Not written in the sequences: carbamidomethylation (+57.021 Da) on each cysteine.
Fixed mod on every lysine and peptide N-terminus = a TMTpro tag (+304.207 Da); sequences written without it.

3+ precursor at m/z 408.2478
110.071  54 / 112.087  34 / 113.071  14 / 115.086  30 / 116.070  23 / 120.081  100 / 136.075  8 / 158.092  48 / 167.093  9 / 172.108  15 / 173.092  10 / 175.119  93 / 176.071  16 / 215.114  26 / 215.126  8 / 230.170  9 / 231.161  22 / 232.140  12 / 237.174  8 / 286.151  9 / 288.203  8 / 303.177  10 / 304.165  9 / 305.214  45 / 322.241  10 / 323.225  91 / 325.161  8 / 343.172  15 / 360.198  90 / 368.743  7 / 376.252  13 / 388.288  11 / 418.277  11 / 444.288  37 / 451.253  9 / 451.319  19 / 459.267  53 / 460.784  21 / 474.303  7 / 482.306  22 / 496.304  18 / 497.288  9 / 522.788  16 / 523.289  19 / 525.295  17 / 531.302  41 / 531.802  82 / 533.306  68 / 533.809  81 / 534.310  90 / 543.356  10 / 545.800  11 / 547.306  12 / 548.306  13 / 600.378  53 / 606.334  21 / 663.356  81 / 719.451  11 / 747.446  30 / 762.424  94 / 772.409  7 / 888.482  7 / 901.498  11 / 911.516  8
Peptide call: RVGFVGAGR
Probability correct: 0.99
Mods: only the fixed ones | Elemental formula: C48[13C]7H92N16[15N]2O13 | Error: -4.2 ppm | Cleavages seen: 8 of 8 | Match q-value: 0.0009 | Taxon: Homo sapiens | Observed mass: 1221.722 Da | Residues whose order the peaks leave open: none
Matched peaks:
175.119 → y1
232.140 → y2
303.177 → y3
360.198 → y4
459.267 → y5
606.334 → y6
663.356 → y7
762.424 → y8
231.161 → b1++
460.784 → b6++
496.304 → b7++
158.092 → y1-NH3
215.114 → y2-NH3
286.151 → y3-NH3
343.172 → y4-NH3
543.356 → b2-NH3
600.378 → b3-NH3
747.446 → b4-NH3
304.165 → internal VGF
112.087 → immonium R-NH3
120.081 → immonium F
305.214 → intact tag

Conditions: Species of origin: Homo sapiens. Protease used: trypsin. MS2 spectra: HCD, acquired on Orbitrap Exploris 480.